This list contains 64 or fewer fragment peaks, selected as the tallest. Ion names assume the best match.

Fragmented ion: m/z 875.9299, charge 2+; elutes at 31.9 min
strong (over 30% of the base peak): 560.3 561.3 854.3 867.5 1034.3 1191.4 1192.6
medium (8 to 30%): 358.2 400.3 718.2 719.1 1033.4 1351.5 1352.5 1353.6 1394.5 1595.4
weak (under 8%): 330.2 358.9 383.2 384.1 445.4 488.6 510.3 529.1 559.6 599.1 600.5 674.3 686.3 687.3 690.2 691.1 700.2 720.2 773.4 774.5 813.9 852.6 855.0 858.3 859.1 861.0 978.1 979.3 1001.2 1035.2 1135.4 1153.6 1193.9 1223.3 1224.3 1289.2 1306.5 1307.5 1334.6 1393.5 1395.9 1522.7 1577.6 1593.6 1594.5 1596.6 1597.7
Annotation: 330.2 [a1], 358.2 [b1], 383.2 [y3-NH3], 384.1 [y3-NH3 isotope], 400.3 [y3], 510.3 [y4-H2O], 560.3 [b3], 561.3 [b3 isotope], 686.3 [y6], 690.2 [a5], 700.2 [b5-H2O], 718.2 [b5], 773.4 [y7], 1033.4 [y9], 1135.4 [b9-NH3], 1191.4 [y11], 1223.3 [b10], 1306.5 [y12], 1334.6 [b11-NH3], 1351.5 [b11], 1393.5 [y13]
Likeliest peptide: [TMT6plex]-QSDGTPYSSAQPQR (confident, 99%)
PTMs: a TMT 6/10/11-plex tag on the N-terminus
Molecular formula: C70[13C]4H116N21[15N]O27
Precursor mass error: -1.8 ppm
Protein match: G protein-regulated inducer of neurite outgrowth 1 (Gprin1, Q3UNH4)
Location: 648-661

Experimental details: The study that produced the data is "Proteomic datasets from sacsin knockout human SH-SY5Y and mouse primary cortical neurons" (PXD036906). Sample species: Mus musculus. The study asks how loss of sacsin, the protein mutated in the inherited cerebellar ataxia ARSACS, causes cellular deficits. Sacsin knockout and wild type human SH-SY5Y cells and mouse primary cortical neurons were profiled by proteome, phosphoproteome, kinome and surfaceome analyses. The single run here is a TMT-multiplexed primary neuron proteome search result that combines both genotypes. Proteolysis: trypsin. The data were collected using CID fragmentation. Fragment masses are of low resolution, good to about 0.5 m/z.